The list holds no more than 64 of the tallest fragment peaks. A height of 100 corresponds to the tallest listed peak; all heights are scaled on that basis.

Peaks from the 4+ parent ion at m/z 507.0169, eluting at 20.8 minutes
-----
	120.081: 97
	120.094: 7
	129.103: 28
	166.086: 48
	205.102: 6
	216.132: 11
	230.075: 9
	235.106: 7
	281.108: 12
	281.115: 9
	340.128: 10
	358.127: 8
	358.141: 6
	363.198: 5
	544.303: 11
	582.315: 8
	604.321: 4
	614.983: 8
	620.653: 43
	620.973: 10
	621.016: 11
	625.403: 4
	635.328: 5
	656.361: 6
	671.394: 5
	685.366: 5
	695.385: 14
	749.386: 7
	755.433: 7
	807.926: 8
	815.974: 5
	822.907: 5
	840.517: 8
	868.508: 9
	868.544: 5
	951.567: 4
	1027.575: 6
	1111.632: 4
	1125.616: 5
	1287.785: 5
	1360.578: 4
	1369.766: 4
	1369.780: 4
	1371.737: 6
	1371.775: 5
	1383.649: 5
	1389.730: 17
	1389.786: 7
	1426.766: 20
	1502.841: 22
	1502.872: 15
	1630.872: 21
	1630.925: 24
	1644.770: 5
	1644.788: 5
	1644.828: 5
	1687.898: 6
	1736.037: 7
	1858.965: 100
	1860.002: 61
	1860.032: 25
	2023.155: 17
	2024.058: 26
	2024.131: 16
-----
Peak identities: y1 at 166.086, y2 at 281.115, y12++ at 685.366, b2 at 216.132, b3 at 363.198, b5 at 656.361, b6 at 755.433, b7 at 868.508, b9 at 1111.632, b11 at 1389.730, b11++ at 695.385, b12 at 1502.841, b13 at 1630.872, b13++ at 815.974, b13+++ at 544.303, b14 at 1687.898, b15+++ at 582.315, b16 at 1860.002, b16+++ at 620.653, y14-H2O at 1644.828, y14-H2O++ at 822.907, b11-H2O at 1371.737, a7 at 840.517, internal GGD at 230.075, internal QGGD at 358.141, Imm-F at 120.081
Interpretation: SKFHRVIKDFMIQGGDF
Confidence in the match: confident
Modifications: none; Chemical formula: C93H141N25O24S; Calculated monoisotopic mass: 2024.0302 Da; Matched intensity: 50%; Cleavages seen: 12 of 16; Source protein: Peptidyl-prolyl cis-trans isomerase B (PPIB, P23284); Neutral mass: 2024.038 Da; Residues the ladder does not order: S1-K2, H4-R5, K8-D9, F10-M11

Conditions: Sample: Homo sapiens. Recorded for this sample: run type: fraction series; strain: IHW09063; material: HLA-homozygous B lymphoblastoid cells; medium: RPMI with 15% fetal bovine serum and sodium pyruvate; extract: HLA-DQ-bound peptides (SPVL3 antibody affinity eluate); fraction: RP-HPLC fraction 23. Enzyme: none (no digestion step). Spectrometer: TripleTOF 5600.